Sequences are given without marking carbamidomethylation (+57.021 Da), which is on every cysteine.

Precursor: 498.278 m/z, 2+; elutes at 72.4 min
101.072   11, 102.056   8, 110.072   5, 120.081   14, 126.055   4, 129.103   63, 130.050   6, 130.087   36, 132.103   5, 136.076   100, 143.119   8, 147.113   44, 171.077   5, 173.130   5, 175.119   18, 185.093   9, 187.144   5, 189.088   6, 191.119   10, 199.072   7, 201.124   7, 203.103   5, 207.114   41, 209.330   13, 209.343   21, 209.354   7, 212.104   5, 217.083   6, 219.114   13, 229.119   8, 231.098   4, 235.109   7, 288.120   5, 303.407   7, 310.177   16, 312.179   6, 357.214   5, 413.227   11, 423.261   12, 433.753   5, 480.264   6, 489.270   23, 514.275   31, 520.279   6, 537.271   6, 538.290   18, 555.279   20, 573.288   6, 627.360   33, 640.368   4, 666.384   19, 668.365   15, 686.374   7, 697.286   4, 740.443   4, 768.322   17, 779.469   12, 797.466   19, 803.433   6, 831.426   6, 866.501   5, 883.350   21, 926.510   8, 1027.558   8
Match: ESLKDLYK - 0.99
Mods: none
Molecular formula: C45H74N10O15
Calculated monoisotopic mass: 994.5335 Da
Share of listed intensity explained: 53%
Protein: Citrate transport protein (sea, Q7KSQ0)
Observed mass: 994.541 Da
Peptide ends: one end was not made by the enzyme
Residues the ladder does not order: none
Ion assignments:
- a1+, 102.056
- y1-H2O+, 129.103
- y1-NH3+, 130.087
- immonium Y, 136.076
- y1+, 147.113
- int SL-CO, 173.130
- a2+, 189.088
- b2-H2O+, 199.072
- int SL, 201.124
- b2+, 217.083
- int DL, 229.119
- y2+, 310.177
- int LKD, 357.214
- y3+, 423.261
- y7++, 433.753
- precursor-H2O++, 489.270
- y4-H2O+, 520.279
- y4+, 538.290
- b5-H2O+, 555.279
- b5+, 573.288
- y5+, 666.384
- b6-H2O+, 668.365
- b6+, 686.374
- y6+, 779.469
- b7-H2O+, 831.426
- y7+, 866.501

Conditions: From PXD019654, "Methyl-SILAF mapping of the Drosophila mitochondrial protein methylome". The specimen is from Drosophila melanogaster. The sample was digested using trypsin. Which fragmentation method? HCD.